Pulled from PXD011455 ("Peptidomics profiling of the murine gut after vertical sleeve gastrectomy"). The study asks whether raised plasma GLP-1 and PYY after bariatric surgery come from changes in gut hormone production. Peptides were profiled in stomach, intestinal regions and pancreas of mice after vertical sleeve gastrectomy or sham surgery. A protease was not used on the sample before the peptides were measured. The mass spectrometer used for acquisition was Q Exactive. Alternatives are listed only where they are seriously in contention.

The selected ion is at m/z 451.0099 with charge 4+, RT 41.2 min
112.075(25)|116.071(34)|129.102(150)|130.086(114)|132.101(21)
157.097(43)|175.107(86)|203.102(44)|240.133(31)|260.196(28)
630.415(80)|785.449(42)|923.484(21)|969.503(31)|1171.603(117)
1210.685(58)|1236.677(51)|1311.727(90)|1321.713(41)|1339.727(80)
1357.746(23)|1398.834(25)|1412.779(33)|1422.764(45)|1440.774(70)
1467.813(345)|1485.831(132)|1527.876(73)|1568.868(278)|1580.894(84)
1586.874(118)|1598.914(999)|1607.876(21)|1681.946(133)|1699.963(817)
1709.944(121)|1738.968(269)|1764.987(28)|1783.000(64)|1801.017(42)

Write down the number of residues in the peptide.
Residue count: 15.

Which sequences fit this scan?
TTAEREIVRDIKEKL
Reliability: very high, 99%

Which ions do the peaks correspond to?
132.101 y1+
175.107 a2+
203.102 b2+
260.196 y2+
630.415 y5+
1171.603 b10+
1398.834 y11+
1412.779 b12+
1527.876 y12+
1580.894 y13-H2O+
1598.914 y13+
1681.946 y14-H2O+
1699.963 y14+
1801.017 precursor+